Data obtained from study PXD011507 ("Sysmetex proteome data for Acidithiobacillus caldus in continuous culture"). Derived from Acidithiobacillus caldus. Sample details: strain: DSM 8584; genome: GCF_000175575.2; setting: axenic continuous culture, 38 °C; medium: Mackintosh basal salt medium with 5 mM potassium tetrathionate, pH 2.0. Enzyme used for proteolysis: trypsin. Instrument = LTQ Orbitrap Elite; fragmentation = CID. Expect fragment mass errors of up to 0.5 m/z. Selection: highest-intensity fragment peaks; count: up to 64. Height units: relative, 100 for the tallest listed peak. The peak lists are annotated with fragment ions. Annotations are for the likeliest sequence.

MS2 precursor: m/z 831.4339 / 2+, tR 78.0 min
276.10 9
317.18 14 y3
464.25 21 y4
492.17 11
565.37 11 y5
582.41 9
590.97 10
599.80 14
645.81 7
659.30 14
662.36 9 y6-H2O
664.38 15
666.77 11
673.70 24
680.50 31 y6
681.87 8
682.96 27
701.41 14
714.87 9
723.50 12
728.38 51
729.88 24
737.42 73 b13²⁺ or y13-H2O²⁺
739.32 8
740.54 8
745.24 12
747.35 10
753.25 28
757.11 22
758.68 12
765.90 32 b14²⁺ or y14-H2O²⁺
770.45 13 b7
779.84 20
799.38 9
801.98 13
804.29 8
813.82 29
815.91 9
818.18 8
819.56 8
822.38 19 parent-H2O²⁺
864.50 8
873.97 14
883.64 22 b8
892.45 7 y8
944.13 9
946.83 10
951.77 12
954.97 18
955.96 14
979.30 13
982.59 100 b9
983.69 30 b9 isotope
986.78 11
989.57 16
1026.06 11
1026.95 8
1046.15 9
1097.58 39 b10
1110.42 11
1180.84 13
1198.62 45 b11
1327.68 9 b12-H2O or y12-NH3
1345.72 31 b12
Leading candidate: LGFTVDHIVDTFQGL [almost certain, 99%]
Modified residues: none; Calculated mass: 1660.8461 Da; Bond coverage: 6 of 14; Taxon: Acidithiobacillus caldus; Residues the ladder does not order: L1-H7, Q13-L15